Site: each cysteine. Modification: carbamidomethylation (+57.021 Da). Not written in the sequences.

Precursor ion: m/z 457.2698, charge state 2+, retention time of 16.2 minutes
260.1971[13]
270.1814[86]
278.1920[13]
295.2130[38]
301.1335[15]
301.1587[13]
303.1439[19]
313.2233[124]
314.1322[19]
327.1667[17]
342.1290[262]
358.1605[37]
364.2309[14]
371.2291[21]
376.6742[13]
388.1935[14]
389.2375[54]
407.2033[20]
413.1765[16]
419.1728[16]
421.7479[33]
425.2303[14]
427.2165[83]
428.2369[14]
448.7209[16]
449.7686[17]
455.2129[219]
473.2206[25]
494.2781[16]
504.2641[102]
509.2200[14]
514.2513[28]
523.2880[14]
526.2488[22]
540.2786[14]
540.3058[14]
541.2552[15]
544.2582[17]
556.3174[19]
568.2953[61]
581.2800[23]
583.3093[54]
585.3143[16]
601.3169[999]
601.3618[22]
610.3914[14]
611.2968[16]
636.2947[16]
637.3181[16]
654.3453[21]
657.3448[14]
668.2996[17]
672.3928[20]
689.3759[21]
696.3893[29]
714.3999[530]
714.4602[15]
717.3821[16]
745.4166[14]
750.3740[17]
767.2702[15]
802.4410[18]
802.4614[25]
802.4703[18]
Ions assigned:
260.1971,y2
389.2375,y3
504.2641,y4
601.3169,y5
301.1587,y5^2
714.3999,y6
421.7479,y7^2
313.2233,b3
654.3453,b6
371.2291,y3-H2O
583.3093,y5-H2O
696.3893,y6-H2O
295.2130,b3-H2O
637.3181,b6-NH3
342.1290,int PDE
358.1605,int DEL
455.2129,int LPDE
Likeliest peptide: AKLPDELK [firm, 99%]
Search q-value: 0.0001
Stretches of unproven order: L7-K8

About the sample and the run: Derived from Flavobacterium sp. F52. Digestion of the proteins employed trypsin. Instrument | Orbitrap Fusion.